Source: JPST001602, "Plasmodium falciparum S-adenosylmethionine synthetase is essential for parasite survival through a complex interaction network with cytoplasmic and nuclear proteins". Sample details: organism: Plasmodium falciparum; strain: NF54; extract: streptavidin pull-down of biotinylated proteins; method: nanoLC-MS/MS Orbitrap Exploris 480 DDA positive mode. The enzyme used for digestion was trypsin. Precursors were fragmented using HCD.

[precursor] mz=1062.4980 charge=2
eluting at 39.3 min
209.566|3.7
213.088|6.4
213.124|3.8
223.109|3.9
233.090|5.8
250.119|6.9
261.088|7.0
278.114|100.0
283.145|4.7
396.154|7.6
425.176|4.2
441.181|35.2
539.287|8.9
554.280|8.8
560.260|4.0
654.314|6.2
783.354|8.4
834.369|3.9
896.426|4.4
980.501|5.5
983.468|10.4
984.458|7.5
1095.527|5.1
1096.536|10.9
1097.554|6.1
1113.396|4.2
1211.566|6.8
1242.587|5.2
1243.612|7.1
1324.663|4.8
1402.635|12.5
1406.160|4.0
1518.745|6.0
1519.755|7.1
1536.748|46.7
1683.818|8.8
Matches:
1. YNYFPDLDLSIEDYQTK | almost certain
Chemical formula: C98H138N20O33
Mass error: +3.7 ppm
Matched intensity: 75%
Backbone bonds with an ion: 11 of 16
Measured neutral mass: 2122.981 Da
Fragment annotation:
213.09: int PD
250.12: a2
261.09: b2-17
278.11: b2
441.18: b3
539.29: y4
554.28: int PDLDL
654.31: y5
783.35: y6
896.43: y7
983.47: y8
1096.54: y9
1211.57: y10
1324.66: y11
1518.75: y13-18
1519.76: y13-18 iso1
1536.75: y13
1683.82: y14